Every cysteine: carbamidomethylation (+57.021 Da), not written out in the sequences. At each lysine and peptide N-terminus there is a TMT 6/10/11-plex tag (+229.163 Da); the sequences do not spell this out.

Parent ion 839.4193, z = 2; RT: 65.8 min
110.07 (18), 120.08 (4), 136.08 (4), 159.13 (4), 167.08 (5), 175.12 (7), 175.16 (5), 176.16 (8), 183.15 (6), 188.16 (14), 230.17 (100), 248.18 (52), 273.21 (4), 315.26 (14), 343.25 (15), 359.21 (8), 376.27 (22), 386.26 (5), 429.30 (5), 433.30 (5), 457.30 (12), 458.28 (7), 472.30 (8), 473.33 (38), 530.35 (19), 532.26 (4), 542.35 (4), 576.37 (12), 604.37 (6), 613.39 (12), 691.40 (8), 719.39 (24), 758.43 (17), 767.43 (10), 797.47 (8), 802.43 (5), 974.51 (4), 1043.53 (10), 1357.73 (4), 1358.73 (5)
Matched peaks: 376.27 -> y1 +K, 473.33 -> y2 +P, 343.25 -> b1 +L, 457.30 -> b2 +N, 604.37 -> b3 +F, 719.39 -> b4 +D, 542.35 -> y3-H3PO4, 613.39 -> y4-H3PO4, 802.43 -> b5-CH4SO, 974.51 -> b7-CH4SO, 315.26 -> a1, 429.30 -> a2, 576.37 -> a3, 691.40 -> a4, 120.08 -> imm F, 230.17 -> tag ion
Candidate: LNFDM(+15.99)TAS(+79.97)PK, probability 95%
Precursor error: -0.6 ppm
Matched intensity: 55%
Backbone bonds with an ion: 6 of 9
From protein: MYND-type zinc finger-containing chromatin reader ZMYND8 (ZMYND8, Q9ULU4)
Organism: Homo sapiens
Measured neutral mass: 1676.824 Da

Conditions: Species: Homo sapiens. Sample details: strain: KKU-213; material: biliary tract cancer cells; extract: IMAC phosphopeptide enrichment. enzyme=trypsin. MS/MS acquired on Q Exactive.